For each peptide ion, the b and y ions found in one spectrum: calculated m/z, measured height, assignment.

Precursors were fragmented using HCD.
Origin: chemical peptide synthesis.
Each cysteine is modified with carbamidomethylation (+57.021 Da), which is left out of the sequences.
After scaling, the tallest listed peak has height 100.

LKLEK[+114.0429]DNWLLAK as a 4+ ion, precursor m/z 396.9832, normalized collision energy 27
147.113 ... 49 "y1"
166.121 ... 3 "y3²⁺"
218.150 ... 59 "y2"
222.663 ... 3 "y4²⁺"
242.186 ... 18 "b2"
315.702 ... 2 "y5²⁺"
331.234 ... 100 "y3"
355.270 ... 4 "b3"
381.205 ... 2 "b8³⁺"
421.243 ... 4 "b6²⁺"
444.318 ... 36 "y4"
478.264 ... 7 "b7²⁺"
484.313 ... 5 "b4"
571.304 ... 8 "b8²⁺"
630.397 ... 3 "y5"
841.478 ... 5 "b6"
955.521 ... 7 "b7"

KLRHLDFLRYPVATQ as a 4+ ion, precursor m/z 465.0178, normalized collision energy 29
147.076 ... 60 "y1"
248.124 ... 13 "y2"
268.177 ... 2 "b4²⁺"
324.719 ... 8 "b5²⁺"
382.232 ... 17 "b6²⁺"
393.908 ... 2 "b9³⁺"
398.287 ... 2 "b3"
448.263 ... 44 "b10³⁺"
455.767 ... 6 "b7²⁺"
480.614 ... 63 "b11³⁺"
513.637 ... 100 "b12³⁺"
535.346 ... 2 "b4"
537.316 ... 62 "b13³⁺"
570.998 ... 18 "b14³⁺"
590.359 ... 4 "b9²⁺"
671.891 ... 28 "b10²⁺"
763.457 ... 6 "b6"
769.951 ... 65 "b12²⁺"
805.470 ... 96 "b13²⁺"

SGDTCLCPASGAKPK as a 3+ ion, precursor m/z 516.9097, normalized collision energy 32
145.061 ... 22 "b2"
147.113 ... 3 "y1"
244.166 ... 21 "y2"
250.663 ... 1 "y5²⁺"
260.088 ... 16 "b3"
294.179 ... 7 "y6²⁺"
361.135 ... 9 "b4"
372.261 ... 7 "y3"
378.224 ... 31 "y8²⁺"
443.298 ... 3 "y4"
458.239 ... 14 "y9²⁺"
500.319 ... 22 "y5"
514.781 ... 1 "y10²⁺"
521.166 ... 22 "b5"
587.351 ... 68 "y6"
594.797 ... 12 "y11²⁺"
634.250 ... 19 "b6"
645.321 ... 7 "y12²⁺"
658.388 ... 21 "y7"
702.834 ... 5 "y13²⁺"
731.345 ... 6 "y14²⁺"
755.441 ... 100 "y8"
794.281 ... 17 "b7"
915.472 ... 19 "y9"
1028.556 ... 8 "y10"

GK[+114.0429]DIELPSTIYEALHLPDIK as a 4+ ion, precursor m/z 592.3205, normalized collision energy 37
147.113 ... 39 "y1"
260.197 ... 100 "y2"
300.167 ... 10 "b2"
361.713 ... 5 "y6²⁺"
375.224 ... 6 "y3"
415.194 ... 29 "b3"
418.255 ... 3 "y7²⁺"
434.232 ... 2 "b7²⁺"
453.774 ... 3 "y8²⁺"
472.277 ... 82 "y4"
518.295 ... 5 "y9²⁺"
528.278 ... 21 "b4"
532.959 ... 5 "y14³⁺"
585.361 ... 26 "y5"
599.827 ... 14 "y10²⁺"
656.369 ... 10 "y11²⁺"
657.320 ... 63 "b5"
706.893 ... 8 "y12²⁺"
722.420 ... 30 "y6"
750.409 ... 9 "y13²⁺"
770.404 ... 29 "b6"
798.935 ... 8 "y14²⁺"
835.504 ... 14 "y7"
906.541 ... 17 "y8"
1035.583 ... 19 "y9"
1198.647 ... 27 "y10"
1311.731 ... 5 "y11"
1499.810 ... 2 "y13"